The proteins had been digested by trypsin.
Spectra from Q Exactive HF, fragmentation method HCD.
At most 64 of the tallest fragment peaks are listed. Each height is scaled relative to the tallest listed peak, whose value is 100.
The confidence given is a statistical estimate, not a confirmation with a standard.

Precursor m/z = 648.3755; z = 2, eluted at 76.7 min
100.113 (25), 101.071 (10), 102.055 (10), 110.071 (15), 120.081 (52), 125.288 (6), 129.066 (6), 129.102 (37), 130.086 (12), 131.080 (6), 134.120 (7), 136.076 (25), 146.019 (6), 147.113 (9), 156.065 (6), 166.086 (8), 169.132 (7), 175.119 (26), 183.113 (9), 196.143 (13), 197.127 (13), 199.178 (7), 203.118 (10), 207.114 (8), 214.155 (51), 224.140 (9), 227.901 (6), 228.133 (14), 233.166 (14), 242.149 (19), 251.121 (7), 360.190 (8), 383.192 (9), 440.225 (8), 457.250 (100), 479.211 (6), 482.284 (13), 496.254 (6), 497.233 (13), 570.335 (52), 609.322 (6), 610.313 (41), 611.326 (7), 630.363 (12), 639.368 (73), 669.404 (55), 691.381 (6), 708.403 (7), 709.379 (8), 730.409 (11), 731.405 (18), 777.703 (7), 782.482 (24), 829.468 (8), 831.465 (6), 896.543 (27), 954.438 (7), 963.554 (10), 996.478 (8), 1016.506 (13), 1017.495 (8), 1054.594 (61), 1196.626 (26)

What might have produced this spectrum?
QLGTNLVIPGGAR
ID confidence: 99%
Could also be: none close

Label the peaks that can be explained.
* 457.250 = y(5)
* 639.368 = precursor-H2O++
* 1054.594 = y(11)
* 669.404 = y(7)
* 570.335 = y(6)
* 214.155 = a(2)
* 610.313 = b(6)-NH3
* 175.119 = y(1)
* 782.482 = y(8)
* 242.149 = b(2)
* 228.133 = internal NL
* 497.233 = b(5)-NH3
* 101.071 = a(1)
* 224.140 = b(2)-H2O
* 383.192 = b(4)-NH3
* 440.225 = y(5)-NH3
* 709.379 = b(7)-NH3
* 708.403 = b(7)-H2O
* 496.254 = b(5)-H2O
* 129.066 = internal GA

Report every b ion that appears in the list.
b2.